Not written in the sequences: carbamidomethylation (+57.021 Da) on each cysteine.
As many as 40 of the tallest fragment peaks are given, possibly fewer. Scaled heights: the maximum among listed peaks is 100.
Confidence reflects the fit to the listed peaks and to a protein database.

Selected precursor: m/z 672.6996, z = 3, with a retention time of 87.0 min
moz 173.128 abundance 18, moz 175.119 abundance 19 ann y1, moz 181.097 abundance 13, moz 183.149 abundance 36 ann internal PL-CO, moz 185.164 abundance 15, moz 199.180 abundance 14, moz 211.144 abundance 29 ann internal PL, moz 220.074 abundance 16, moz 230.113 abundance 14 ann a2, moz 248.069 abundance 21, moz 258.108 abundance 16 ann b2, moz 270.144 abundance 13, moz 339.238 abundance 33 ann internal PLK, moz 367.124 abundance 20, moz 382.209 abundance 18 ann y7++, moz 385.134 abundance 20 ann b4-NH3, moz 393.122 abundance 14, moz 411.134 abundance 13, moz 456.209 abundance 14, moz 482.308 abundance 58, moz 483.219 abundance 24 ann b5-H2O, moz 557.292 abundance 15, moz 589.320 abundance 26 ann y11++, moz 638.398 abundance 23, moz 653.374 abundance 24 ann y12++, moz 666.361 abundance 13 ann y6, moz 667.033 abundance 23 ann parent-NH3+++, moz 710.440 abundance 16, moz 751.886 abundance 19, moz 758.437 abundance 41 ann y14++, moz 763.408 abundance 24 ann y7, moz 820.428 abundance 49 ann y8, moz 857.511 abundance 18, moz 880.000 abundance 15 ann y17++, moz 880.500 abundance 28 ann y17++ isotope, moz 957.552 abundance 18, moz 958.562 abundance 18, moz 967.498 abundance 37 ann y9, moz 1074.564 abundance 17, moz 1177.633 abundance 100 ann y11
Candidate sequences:
  QESGVPLKPLFGPGYTGIR [99%]
Formula: C93H146N24O26
Calculated mass: 2015.0840 Da
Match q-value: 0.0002
Source protein: Ubiquitin carboxyl-terminal hydrolase (Usp5, A0A8C2QCW6)
Cleavage: one end was not made by the enzyme
Order not fixed by the main ion series: Q1-E2, S3-V5, P6-L7, P9-L10, G14-I18

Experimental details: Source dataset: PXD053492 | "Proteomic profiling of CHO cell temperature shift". Source species: Cricetulus griseus. Sample details: strain: CHO-K1 (monoclonal antibody producing); material: cells; medium: SFM-II; treatment: 37 °C (no shift). Protease used: trypsin. Fragment spectra were generated by HCD and measured on Orbitrap Eclipse.